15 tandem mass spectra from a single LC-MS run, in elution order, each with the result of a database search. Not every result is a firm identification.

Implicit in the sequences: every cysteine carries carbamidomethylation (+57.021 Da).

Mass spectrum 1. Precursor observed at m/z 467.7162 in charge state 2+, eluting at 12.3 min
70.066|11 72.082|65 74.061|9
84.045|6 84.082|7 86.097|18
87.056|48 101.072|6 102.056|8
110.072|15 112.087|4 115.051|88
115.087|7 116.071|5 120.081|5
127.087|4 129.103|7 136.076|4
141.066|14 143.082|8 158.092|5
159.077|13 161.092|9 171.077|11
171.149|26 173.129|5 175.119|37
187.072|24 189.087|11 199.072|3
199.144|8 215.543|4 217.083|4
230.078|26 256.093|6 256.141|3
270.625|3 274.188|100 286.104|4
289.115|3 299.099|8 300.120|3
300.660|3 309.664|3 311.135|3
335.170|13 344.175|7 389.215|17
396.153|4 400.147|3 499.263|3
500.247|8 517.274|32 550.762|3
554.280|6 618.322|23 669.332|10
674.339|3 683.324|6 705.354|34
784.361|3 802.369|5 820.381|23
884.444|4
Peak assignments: 175.12 y1, 274.19 y2, 389.22 y3, 517.27 y4, 618.32 y5, 309.66 y5++, 705.35 y6, 820.38 y7, 115.05 b1, 230.08 b2, 158.09 y1-NH3, 499.26 y4-H2O, 500.25 y4-NH3, 300.66 y5-H2O++, 344.18 y6-H2O++, 802.37 y7-H2O, 299.10 b3-H2O, 400.15 b4-H2O, 87.06 a1, 289.12 a3, 161.09 int ST-CO, 171.08 int ST-H2O, 189.09 int ST, 72.08 V immonium, 74.06 T immonium, 84.05 Q-NH3 immonium, 101.07 Q immonium, 112.09 R-NH3 immonium
Top hit: (+43.01)-ADSTQDVR - high, 90%
Modified residues: carbamylation on the N-terminus; Chemical formula: C35H59N13O17; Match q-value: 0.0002; Source protein: Peptidyl-prolyl cis-trans isomerase (ppiB, A0A0S4KTT3); Species: Candidatus Nitrospira; Residues the ladder does not order: none

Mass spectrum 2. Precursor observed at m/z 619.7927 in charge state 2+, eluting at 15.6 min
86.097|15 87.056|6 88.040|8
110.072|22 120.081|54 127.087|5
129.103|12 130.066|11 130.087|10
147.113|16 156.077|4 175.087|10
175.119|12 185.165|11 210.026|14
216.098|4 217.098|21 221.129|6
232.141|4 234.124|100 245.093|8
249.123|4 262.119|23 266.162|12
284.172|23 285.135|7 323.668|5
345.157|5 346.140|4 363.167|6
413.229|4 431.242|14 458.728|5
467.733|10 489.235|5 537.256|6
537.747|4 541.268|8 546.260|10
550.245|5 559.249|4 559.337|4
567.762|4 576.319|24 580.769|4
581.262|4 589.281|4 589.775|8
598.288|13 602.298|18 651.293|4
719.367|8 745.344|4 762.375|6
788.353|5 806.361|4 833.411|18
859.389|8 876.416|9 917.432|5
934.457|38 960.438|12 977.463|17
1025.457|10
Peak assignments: 147.11 y1, 284.17 y2, 431.24 y3, 762.38 y5, 876.42 y6, 977.46 y7, 489.24 y7++, 262.12 b2, 363.17 b3, 129.10 y1-H2O, 130.09 y1-NH3, 266.16 y2-H2O, 413.23 y3-H2O, 745.34 y5-NH3, 859.39 y6-NH3, 960.44 y7-NH3, 245.09 b2-NH3, 345.16 b3-H2O, 346.14 b3-NH3, 87.06 a1, 234.12 a2, 216.10 int TN, 221.13 int FT-CO, 249.12 int FT, 285.14 int FH, 110.07 H immonium, 120.08 F immonium
Top hit: NFTNCK(+43.01)FHK - high, 85%
Modified residues: carbamylation on K6; Chemical formula: C54H79N17O15S; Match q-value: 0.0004; Source protein: Cytochrome c domain-containing protein (NITINOP_3148, A0A0S4KY46); Species: Candidatus Nitrospira; Residues the ladder does not order: N1-F2, C5-K6

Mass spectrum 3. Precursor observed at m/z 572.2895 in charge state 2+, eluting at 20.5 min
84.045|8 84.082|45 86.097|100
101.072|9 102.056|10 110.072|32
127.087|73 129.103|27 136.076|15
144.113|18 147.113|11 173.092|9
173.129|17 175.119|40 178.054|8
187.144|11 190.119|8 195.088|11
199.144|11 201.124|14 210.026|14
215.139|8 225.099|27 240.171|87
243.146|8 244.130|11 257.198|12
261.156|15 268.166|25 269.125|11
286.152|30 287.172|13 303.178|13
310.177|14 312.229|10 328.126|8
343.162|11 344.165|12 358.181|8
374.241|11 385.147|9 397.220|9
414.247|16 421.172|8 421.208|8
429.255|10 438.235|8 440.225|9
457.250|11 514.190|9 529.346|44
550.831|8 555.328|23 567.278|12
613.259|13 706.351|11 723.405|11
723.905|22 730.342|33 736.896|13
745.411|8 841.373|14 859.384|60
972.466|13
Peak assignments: 147.11 y1, 310.18 y2, 438.24 y3, 567.28 y4, 730.34 y5, 859.38 y6, 972.47 y7, 129.10 y1-H2O, 421.21 y3-NH3, 841.37 y6-H2O, 268.17 b2-NH3, 144.11 a1, 257.20 a2, 421.17 int YEQ, 84.05 E-H2O immonium, 84.08 K-NH3 immonium, 86.10 L/I immonium, 101.07 Q immonium, 102.06 E immonium, 136.08 Y immonium
Top hit: K(+43.01)LEYEQYK - high, 90%
Modified residues: carbamylation on K1; Chemical formula: C52H78N12O17; Source protein: Putative Outer membrane efflux protein (NITINOP_0490, A0A0S4KQM6); Species: Candidatus Nitrospira; Residues the ladder does not order: none

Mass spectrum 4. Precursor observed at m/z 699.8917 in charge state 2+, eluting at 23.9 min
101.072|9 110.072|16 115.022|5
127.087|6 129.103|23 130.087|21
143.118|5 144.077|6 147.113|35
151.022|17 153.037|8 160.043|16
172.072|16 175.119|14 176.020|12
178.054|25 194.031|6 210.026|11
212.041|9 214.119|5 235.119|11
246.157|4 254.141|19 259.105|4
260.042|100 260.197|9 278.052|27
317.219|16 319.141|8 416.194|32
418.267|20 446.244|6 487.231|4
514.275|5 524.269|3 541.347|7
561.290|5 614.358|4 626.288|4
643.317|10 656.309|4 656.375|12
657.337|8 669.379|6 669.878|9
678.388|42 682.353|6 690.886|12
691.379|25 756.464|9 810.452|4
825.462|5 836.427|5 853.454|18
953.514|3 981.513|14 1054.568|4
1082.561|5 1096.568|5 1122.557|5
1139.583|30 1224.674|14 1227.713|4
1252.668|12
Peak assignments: 147.11 y1, 260.20 y2, 317.22 y3, 418.27 y4, 756.46 y7, 1227.71 y11, 614.36 y11++, 172.07 b1, 259.11 b2, 514.28 b4, 643.32 b5, 853.45 b7, 981.51 b8, 1082.56 b9, 1139.58 b10, 1252.67 b11, 129.10 y1-H2O, 130.09 y1-NH3, 626.29 b5-NH3, 836.43 b7-NH3, 1122.56 b10-NH3, 561.29 b10-H2O++, 144.08 a1, 825.46 a7, 953.51 a8, 1054.57 a9, 1224.67 a11, 690.89 prec-H2O++, 691.38 prec-NH3++, 101.07 Q immonium
Top hit: (+43.01)-QSVREPLQTGIK - high, 85%
Modified residues: carbamylation on the N-terminus; Chemical formula: C59H103N19O20; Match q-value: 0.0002; Source protein: ATP synthase subunit alpha (atpA, A0A0S4KSK2); Species: Candidatus Nitrospira; Residues the ladder does not order: V3-R4, P6-L7

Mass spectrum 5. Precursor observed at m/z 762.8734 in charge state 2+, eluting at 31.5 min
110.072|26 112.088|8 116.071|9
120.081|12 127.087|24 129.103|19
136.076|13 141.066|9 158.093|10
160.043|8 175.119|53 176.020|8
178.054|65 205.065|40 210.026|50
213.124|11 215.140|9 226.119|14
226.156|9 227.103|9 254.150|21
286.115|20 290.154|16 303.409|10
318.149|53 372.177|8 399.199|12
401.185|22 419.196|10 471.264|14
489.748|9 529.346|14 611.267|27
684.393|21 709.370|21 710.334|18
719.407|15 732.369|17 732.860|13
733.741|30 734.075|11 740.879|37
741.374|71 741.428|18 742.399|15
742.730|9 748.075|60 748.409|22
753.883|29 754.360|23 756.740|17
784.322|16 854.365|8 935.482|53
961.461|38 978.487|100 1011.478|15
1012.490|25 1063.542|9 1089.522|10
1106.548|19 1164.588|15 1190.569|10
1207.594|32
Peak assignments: 175.12 y1, 611.27 y5, 710.33 y6, 978.49 y8, 489.75 y8++, 1106.55 y9, 1207.59 y10, 205.07 b2, 318.15 b3, 419.20 b4, 158.09 y1-NH3, 961.46 y8-NH3, 1089.52 y9-NH3, 1190.57 y10-NH3, 141.07 b2-CH4SO, 254.15 b3-CH4SO, 401.19 b4-H2O, 399.20 b7-H2O++, 290.15 a3, 754.36 prec-NH3++, 112.09 R-NH3 immonium
Top hit: M(+15.99)GLTQPK(+43.01)VSSMMR - high, 90%
Modified residues: oxidation on M1 and carbamylation on K7; Chemical formula: C61H109N19O20S3; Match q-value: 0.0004; Source protein: HTH cro/C1-type domain-containing protein (NITINOP_3005, A0A0S4KX63); Species: Candidatus Nitrospira; Residues the ladder does not order: M1-G2, P6-K7, S9-M12

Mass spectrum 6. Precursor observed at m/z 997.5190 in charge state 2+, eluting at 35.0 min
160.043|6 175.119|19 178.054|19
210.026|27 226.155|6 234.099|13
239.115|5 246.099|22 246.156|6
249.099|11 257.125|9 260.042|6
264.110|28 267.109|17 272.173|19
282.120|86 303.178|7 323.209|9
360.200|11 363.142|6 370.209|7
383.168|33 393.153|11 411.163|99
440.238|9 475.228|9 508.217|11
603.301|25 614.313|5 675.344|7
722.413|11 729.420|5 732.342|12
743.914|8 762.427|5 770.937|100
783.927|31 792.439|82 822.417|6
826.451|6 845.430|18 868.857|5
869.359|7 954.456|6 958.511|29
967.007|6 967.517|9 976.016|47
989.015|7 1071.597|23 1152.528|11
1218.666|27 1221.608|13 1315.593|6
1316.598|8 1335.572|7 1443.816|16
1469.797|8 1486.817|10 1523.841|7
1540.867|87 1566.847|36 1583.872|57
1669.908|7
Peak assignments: 175.12 y1, 246.16 y2, 303.18 y3, 440.24 y4, 603.30 y5, 732.34 y6, 845.43 y7, 958.51 y8, 1071.60 y9, 1218.67 y10, 1486.82 y12, 743.91 y12++, 1583.87 y13, 792.44 y13++, 282.12 b3, 411.16 b4, 508.22 b5, 1469.80 y12-NH3, 1566.85 y13-NH3, 783.93 y13-NH3++, 264.11 b3-H2O, 393.15 b4-H2O, 383.17 a4, 239.12 int HE-CO, 249.10 int HE-H2O, 267.11 int HE
Top hit: GSHEPPK(+43.01)FIILEYHGAR - high, 85%
Modified residues: carbamylation on K7; Chemical formula: C91H136N26O25; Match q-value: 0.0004; Source protein: Probable cytosol aminopeptidase (pepA, A0A0S4KS88); Species: Candidatus Nitrospira; Residues the ladder does not order: G1-H3, P6-K7

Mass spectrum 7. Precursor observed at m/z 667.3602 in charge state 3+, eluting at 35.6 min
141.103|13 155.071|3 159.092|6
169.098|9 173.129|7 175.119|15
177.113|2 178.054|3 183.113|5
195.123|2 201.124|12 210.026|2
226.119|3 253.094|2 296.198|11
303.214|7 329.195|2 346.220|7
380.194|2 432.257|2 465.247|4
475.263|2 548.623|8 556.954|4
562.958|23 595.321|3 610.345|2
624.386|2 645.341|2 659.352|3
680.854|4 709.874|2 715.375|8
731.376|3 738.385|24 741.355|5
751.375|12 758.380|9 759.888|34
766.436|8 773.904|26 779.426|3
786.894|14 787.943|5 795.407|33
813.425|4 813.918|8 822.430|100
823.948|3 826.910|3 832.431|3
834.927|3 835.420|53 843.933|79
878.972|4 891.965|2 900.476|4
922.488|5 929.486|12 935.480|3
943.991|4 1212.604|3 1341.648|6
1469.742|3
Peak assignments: 175.12 y1, 346.22 y2, 475.26 y3, 758.38 y6, 645.34 y10++, 680.85 y11++, 731.38 y12++, 759.89 y13++, 795.41 y14++, 843.93 y15++, 562.96 y15+++, 900.48 y16++, 943.99 y17++, 201.12 b2, 329.20 y2-NH3, 741.36 y6-NH3, 751.38 y13-NH3++, 786.89 y14-NH3++, 834.93 y15-H2O++, 835.42 y15-NH3++, 891.97 y16-NH3++, 935.48 y17-NH3++, 183.11 b2-H2O, 296.20 b3-H2O, 173.13 a2, 141.10 int PA-CO, 169.10 int PA, 226.12 int PAG
Top hit: LSIPAGTAVRFEPGEEK(+43.01)R - high, 85%
Modified residues: carbamylation on K17; Chemical formula: C87H142N26O28; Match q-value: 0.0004; Source protein: Urease subunit beta (ureB, A0A0S4KYM1); Species: Candidatus Nitrospira; Residues the ladder does not order: V9-E12, P13-E15

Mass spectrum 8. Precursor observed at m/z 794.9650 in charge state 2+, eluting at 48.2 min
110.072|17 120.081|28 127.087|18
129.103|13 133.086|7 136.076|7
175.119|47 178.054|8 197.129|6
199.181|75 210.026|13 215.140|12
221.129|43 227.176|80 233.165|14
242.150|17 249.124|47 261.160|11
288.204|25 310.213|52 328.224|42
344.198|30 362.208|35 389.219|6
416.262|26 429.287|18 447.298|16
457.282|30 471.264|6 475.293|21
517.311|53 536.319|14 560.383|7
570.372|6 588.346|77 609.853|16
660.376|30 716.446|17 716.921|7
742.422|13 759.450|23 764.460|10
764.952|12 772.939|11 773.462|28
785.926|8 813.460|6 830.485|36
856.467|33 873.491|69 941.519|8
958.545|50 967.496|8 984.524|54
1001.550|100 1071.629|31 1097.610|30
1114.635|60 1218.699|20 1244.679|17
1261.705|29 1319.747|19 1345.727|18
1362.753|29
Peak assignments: none
Top hit: unassigned

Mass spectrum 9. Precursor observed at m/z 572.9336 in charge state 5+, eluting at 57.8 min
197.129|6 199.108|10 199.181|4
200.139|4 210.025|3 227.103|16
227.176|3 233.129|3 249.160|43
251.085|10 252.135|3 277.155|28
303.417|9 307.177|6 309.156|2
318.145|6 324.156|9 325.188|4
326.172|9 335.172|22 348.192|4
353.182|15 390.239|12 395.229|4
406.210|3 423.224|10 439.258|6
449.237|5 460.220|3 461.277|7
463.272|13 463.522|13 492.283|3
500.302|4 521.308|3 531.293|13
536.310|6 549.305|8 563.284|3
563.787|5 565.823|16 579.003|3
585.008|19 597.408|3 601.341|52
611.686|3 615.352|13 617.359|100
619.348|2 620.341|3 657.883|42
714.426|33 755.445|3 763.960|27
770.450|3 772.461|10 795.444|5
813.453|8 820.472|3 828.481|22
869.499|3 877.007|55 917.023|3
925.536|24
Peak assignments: 449.24 y3, 772.46 y6, 500.30 y8++, 565.82 y9++, 601.34 y10++, 657.88 y11++, 714.43 y12++, 763.96 y13++, 828.48 y14++, 877.01 y15++, 585.01 y15+++, 925.54 y16++, 617.36 y16+++, 277.16 b2, 390.24 b3, 461.28 b4, 615.35 b6, 813.45 b8, 917.02 y16-NH3++, 795.44 b8-H2O, 249.16 a2, 197.13 int PV, 199.11 int PT, 199.18 int LL-CO, 227.10 int PE, 227.18 int LL, 252.14 int PGP, 324.16 int PPE, 326.17 int PEV, 353.18 int PGPT, 395.23 int PTPV, 423.22 int VPPE, 439.26 int PEVL, 492.28 int PTPVP, 536.31 int PPEVL, 549.31 int PGPTPV, 619.35 int PVPPEV
Top hit: YLLAPGPTPVPPEVLLAMARPIIHHR at M+2 - very high, 99%
Modified residues: none; Chemical formula: C134H216N36O31S; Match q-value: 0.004; Source protein: Soluble hydrogenase, small subunit (NITINOP_2642, A0A0S4KWQ8); Species: Candidatus Nitrospira; Residues the ladder does not order: Y1-L2, P5-G6, P7-T8, P9-V10, A19-R20, P21-I23, H24-R26

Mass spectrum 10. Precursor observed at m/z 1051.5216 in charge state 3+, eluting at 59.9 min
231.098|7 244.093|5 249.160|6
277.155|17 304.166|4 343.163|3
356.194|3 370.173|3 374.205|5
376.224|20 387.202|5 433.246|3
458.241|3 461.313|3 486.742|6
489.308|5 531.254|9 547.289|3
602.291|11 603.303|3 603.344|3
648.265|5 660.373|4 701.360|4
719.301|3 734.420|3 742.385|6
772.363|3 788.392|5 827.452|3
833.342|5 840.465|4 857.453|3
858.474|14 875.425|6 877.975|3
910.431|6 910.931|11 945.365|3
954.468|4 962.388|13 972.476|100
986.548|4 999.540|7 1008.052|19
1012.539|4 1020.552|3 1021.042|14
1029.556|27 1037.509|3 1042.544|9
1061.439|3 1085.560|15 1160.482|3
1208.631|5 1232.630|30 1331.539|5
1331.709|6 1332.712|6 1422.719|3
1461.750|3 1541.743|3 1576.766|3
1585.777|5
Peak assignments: 231.10 y2, 387.20 y3, 531.25 y5, 602.29 y6, 701.36 y7, 788.39 y8, 875.43 y9, 972.48 y10, 486.74 y10++, 1085.56 y11, 1232.63 y12, 1331.71 y13, 277.16 b2, 376.22 b3, 489.31 b4, 660.37 b7, 858.47 b9, 1576.77 b17, 370.17 y3-NH3, 954.47 y10-H2O, 840.47 b9-H2O, 249.16 a2, 461.31 a4, 244.09 int NE, 343.16 int NEV, 433.25 int YVIG, 1332.71 y13 iso1
Top hit: IYVIGGGPTPGGSFSDANEVFIPSSVAGSRPD at M+2 - very high, 98%
Modified residues: none; Chemical formula: C140H212N36O47; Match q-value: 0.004; Source protein: Kelch repeat type 1-containing protein (NITINOP_2079, A0A0S4KX81); Species: Candidatus Nitrospira; Residues the ladder does not order: I1-Y2, P8-T9, P10-A17, N18-E19, G28-S29, P31-D32

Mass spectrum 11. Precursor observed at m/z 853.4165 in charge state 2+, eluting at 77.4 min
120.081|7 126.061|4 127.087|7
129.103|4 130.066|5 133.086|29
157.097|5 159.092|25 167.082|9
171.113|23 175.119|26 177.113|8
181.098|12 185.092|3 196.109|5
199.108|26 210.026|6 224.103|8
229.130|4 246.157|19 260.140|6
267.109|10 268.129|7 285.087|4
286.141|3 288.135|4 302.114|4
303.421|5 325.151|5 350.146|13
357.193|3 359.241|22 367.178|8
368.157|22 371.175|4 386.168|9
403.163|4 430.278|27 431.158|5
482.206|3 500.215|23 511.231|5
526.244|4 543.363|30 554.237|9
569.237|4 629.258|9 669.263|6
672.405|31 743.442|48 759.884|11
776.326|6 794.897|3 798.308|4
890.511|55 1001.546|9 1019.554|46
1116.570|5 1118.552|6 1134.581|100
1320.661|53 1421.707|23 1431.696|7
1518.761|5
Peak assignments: 175.12 y1, 246.16 y2, 359.24 y3, 430.28 y4, 543.36 y5, 672.41 y6, 743.44 y7, 890.51 y8, 1019.55 y9, 1134.58 y10, 1320.66 y11, 1421.71 y12, 1518.76 y13, 759.88 y13++, 386.17 b4, 229.13 y2-NH3, 1001.55 y9-H2O, 1116.57 y10-H2O, 267.11 b3-H2O, 368.16 b4-H2O, 554.24 b5-H2O, 669.26 b6-H2O, 798.31 b7-H2O, 157.10 int SP-CO, 167.08 int SP-H2O, 171.11 int PT-CO, 181.10 int PT-H2O, 185.09 int SP, 199.11 int PT, 260.14 int TW-CO, 268.13 int SPT-H2O, 286.14 int SPT, 288.14 int TW, 302.11 int WD, 403.16 int TWD, 431.16 int WDE, 500.22 int PTWD, 629.26 int PTWDE, 776.33 int PTWDEF, 120.08 F immonium, 159.09 W immonium
Top hit: (+43.01)-GSPTWDEFAELALAR - high, 85%
Modified residues: carbamylation on the N-terminus; Chemical formula: C76H112N20O25; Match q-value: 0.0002; Source protein: TldD/PmbA family protein (NITINOP_0809, A0A0S4KRE1); Species: Candidatus Nitrospira; Residues the ladder does not order: G1-S2

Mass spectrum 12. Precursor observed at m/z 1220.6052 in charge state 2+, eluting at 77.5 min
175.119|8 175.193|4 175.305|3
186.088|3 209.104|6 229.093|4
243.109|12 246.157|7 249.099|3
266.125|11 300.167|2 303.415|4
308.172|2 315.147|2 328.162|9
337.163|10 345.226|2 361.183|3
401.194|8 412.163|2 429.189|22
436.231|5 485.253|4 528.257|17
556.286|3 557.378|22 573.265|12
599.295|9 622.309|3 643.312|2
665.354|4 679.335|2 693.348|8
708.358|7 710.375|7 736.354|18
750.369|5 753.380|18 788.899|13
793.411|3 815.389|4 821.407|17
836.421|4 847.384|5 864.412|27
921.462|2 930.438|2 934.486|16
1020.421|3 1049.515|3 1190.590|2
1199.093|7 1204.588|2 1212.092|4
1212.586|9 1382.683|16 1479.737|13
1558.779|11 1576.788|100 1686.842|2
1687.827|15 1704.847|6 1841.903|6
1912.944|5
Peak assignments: 175.12 y1, 345.23 y3, 557.38 y5, 934.49 y8, 1049.52 y9, 1212.59 y10, 1382.68 y12, 1479.74 y13, 1576.79 y14, 788.90 y14++, 1704.85 y15, 1841.90 y16, 921.46 y16++, 1912.94 y17, 186.09 b2, 243.11 b3, 429.19 b4, 528.26 b5, 599.30 b6, 736.35 b7, 864.41 b8, 1558.78 y14-H2O, 1686.84 y15-H2O, 1687.83 y15-NH3, 847.38 b8-NH3, 401.19 a4, 708.36 a7, 836.42 a8, 1212.09 prec-NH3++, 209.10 int AH, 266.13 int HQ, 308.17 int VAH, 315.15 int AGW, 337.16 int AHQ, 436.23 int VAHQ, 643.31 int PPGLYD
Top hit: (+43.01)-AAGWVAHQPPGLYDMMDVLGIR - high, 90%
Modified residues: carbamylation on the N-terminus; Chemical formula: C109H166N30O30S2; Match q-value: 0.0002; Source protein: 4-hydroxy-tetrahydrodipicolinate reductase (dapB, A0A0S4KP47); Species: Candidatus Nitrospira; Residues the ladder does not order: A1-A2, G11-L12, M15-D17, V18-L19, G20-I21

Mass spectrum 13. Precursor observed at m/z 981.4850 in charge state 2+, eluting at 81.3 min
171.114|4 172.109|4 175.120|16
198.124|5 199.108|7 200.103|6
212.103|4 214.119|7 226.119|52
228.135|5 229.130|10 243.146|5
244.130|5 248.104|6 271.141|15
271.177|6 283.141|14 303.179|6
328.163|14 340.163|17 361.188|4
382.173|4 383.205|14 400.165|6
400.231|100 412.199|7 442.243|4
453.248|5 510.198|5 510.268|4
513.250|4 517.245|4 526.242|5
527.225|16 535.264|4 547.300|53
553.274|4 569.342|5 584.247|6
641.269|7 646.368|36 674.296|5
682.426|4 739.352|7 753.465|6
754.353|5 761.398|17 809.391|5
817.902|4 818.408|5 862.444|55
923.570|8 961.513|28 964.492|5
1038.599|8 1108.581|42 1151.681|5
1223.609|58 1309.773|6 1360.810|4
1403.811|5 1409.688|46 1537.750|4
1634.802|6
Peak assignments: 175.12 y1, 303.18 y3, 400.23 y4, 547.30 y5, 646.37 y6, 761.40 y7, 862.44 y8, 961.51 y9, 1108.58 y10, 1223.61 y11, 1409.69 y12, 1537.75 y13, 1634.80 y14, 817.90 y14++, 214.12 b2, 271.14 b3, 328.16 b4, 553.27 b6, 739.35 b7, 229.13 y2-NH3, 383.21 y4-NH3, 809.39 y14-NH3++, 535.26 b6-H2O, 243.15 a3, 171.11 int IG, 198.12 int PQ-CO, 212.10 int GGP, 226.12 int PQ, 228.14 int IGG, 283.14 int GPQ, 340.16 int GGPQ, 412.20 int PQW, 527.23 int PQWD, 674.30 int PQWDF, 818.41 y14++ iso1
Top hit: (+43.01)-GIGGPQWDFVTDVFPGAR - high, 85%
Modified residues: carbamylation on the N-terminus; Chemical formula: C90H128N24O26; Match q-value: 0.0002; Source protein: Uncharacterized protein (NITINOP_2389, A0A0S4KSB7); Species: Candidatus Nitrospira; Residues the ladder does not order: G1-I2, G16-A17

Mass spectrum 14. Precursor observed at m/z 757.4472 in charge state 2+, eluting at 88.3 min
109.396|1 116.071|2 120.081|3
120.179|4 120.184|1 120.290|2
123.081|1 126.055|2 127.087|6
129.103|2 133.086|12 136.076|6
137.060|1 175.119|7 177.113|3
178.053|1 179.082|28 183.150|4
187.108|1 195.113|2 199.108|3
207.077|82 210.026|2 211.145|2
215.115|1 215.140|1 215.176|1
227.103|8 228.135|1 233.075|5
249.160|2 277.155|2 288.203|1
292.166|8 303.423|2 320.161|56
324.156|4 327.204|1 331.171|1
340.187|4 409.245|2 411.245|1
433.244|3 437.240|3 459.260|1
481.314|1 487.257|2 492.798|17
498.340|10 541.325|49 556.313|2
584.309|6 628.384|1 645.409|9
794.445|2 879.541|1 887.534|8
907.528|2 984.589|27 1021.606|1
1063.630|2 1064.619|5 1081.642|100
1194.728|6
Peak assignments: 175.12 y1, 288.20 y2, 498.34 y4, 645.41 y5, 887.53 y7, 984.59 y8, 492.80 y8++, 1081.64 y9, 541.33 y9++, 1194.73 y10, 207.08 b1, 320.16 b2, 433.24 b3, 481.31 y4-NH3, 628.38 y5-NH3, 1063.63 y9-H2O, 1064.62 y9-NH3, 179.08 a1, 292.17 a2, 183.15 int LP-CO, 195.11 int PP, 199.11 int PE-CO, 211.15 int LP, 227.10 int PE, 324.16 int PPE, 340.19 int PEI, 437.24 int LPPE, 487.26 int PEIF, 584.31 int PPEIF, 120.08 F immonium, 136.08 Y immonium
Top hit: (+43.01)-YILPPEIFPILR - high, 90%
Modified residues: carbamylation on the N-terminus; Chemical formula: C75H116N16O17; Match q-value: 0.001; Source protein: UTP--glucose-1-phosphate uridylyltransferase (yngB, A0A0S4KWB6); Species: Candidatus Nitrospira; Residues the ladder does not order: E6-I7, P9-I10

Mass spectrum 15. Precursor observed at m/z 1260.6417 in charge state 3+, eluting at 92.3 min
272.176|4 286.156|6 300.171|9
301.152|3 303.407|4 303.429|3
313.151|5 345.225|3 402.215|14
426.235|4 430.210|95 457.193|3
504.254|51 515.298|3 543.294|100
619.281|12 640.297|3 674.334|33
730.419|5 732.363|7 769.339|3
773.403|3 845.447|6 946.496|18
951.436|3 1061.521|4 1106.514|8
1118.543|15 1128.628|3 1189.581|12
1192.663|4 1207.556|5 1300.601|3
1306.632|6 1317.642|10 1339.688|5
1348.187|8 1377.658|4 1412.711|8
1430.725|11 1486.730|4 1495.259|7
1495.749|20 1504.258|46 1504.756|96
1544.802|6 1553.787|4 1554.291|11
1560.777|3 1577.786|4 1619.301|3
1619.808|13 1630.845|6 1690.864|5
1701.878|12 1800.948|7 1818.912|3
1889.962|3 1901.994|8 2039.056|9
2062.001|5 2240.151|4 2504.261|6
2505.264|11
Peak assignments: 504.25 y5, 619.28 y6, 732.36 y7, 845.45 y8, 946.50 y9, 1061.52 y10, 1118.54 y11, 1189.58 y12, 1317.64 y13, 1430.73 y14, 1630.85 y16, 1701.88 y17, 1800.95 y18, 1901.99 y19, 2039.06 y20, 1348.19 y26++, 1504.26 y30++, 1553.79 y31++, 1619.30 y32++, 430.21 b3, 543.29 b4, 674.33 b5, 773.40 b6, 1495.26 y30-H2O++, 1495.75 y30-NH3++, 402.22 a3, 515.30 a4, 272.18 int WI-CO, 286.16 int VW, 300.17 int WI, 313.15 int PSGA, 457.19 int PTEE, 1504.76 y30++ iso1, 1554.29 y31++ iso1, 1619.81 y32++ iso1
Top hit: (+43.01)-TVWIMVPSGAPTEETVHTVASLLQAGDTIIDGGNTR - high, 85%
Modified residues: carbamylation on the N-terminus; Chemical formula: C163H263N45O56S; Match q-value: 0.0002; Source protein: Putative 6-phosphogluconate dehydrogenase YqeC (yqeC, A0A0S4KWT0); Species: Candidatus Nitrospira; Residues the ladder does not order: T1-W3, P7-A10, P11-V16, S21-L22, G32-R36

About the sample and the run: The biological source of the sample is Candidatus Nitrospira inopinata. Cells lysed in urea/thiourea, reduced with DTT, alkylated with iodoacetamide, trypsin digested, desalted on C18 ZipTips; nanoLC-MS on Q Exactive HF, Orbitrap MS 350-1550 m/z at 120,000 resolution. The enzyme used for digestion was trypsin. Which instrument and fragmentation? Q Exactive HF and HCD.